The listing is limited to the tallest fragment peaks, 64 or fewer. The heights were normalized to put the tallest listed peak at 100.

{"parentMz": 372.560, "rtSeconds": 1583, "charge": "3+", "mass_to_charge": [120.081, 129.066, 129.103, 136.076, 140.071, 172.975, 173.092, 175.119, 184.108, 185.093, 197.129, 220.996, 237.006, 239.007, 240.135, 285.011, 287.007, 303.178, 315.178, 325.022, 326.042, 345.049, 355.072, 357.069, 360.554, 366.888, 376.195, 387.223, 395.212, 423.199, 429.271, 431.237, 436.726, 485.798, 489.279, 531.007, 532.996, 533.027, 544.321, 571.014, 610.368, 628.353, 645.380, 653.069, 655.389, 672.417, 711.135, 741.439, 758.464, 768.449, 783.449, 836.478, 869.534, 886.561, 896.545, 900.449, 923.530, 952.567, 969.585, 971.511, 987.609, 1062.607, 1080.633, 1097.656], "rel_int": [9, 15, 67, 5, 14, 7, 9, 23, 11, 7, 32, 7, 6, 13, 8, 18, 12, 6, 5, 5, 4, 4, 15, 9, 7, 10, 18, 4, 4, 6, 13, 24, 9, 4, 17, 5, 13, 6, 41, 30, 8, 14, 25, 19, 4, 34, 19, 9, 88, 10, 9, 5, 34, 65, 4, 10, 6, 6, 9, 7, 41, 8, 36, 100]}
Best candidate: QTKLRLSNR, uncertain; else QTKLRISNR, uncertain
Precursor neutral mass: 1114.658 Da
Assigned peaks (best match): 175.119 = y1, 366.888 = precursor-17^3+, 376.195 = y3, 485.798 = y8-17^2+, 489.279 = y4, 610.368 = b5-17, 628.353 = y5-17, 645.380 = y5, 741.439 = y6-17, 758.464 = y6, 869.534 = y7-17, 886.561 = y7, 987.609 = y8

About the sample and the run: Taxon: Homo sapiens. The sample: material: lung tumor tissue; clinical group: non-small cell lung carcinoma; extract: MHC class I immunoprecipitation (W6/32), eluted peptides. No protease was added before measurement. Measured on orbitrap.